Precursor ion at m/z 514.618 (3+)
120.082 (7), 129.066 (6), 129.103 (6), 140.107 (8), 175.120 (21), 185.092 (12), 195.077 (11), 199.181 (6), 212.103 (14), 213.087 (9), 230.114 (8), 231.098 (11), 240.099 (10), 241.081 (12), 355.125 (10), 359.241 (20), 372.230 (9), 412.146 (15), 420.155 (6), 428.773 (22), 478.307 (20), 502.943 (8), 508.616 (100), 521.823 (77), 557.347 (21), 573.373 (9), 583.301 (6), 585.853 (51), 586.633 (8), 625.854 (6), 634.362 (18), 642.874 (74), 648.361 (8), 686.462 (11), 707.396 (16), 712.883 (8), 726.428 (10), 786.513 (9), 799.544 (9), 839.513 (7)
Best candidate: QENGASVILRDIAR
Probability correct: 0.99
Calculated monoisotopic mass: 1540.8322 Da
Protein: Elongation factor 1-delta (EEF1D, P29692)
Position in protein: 39-52
Protein's organism: Homo sapiens
Order not shown by the fragments: L9-D11, I12-A13
Peak annotations:
| m/z | ion |
|---|---|
| 508.616 | precursor-H2O+++ |
| 521.823 | y9++ |
| 642.874 | y12++ |
| 585.853 | y11++ |
| 428.773 | y7++ |
| 175.120 | y1+ |
| 557.347 | y10++ |
| 478.307 | y8++ |
| 359.241 | y3+ |
| 634.362 | y12-NH3++ |
| 707.396 | y13++ |
| 412.146 | b4-NH3+ |
| 241.081 | b2-NH3+ |
| 355.125 | b3-NH3+ |
| 726.428 | y6-NH3+ |
| 240.099 | b2-H2O+ |
| 372.230 | y6++ |
| 230.114 | a2+ |
| 839.513 | y7-NH3+ |
| 129.066 | GA internal |
| 583.301 | b11-H2O++ |

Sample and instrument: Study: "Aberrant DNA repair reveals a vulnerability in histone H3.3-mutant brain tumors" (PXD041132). The origin of the sample is Homo sapiens. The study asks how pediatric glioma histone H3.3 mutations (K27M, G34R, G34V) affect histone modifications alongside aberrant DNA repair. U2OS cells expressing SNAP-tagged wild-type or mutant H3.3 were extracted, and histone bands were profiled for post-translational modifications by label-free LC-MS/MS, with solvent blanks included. Conditions of this sample: strain: U2OS; material: cells (histone gel bands from total extract). Enzymatic digestion was performed using trypsin. Instrument: Q Exactive HF, HCD.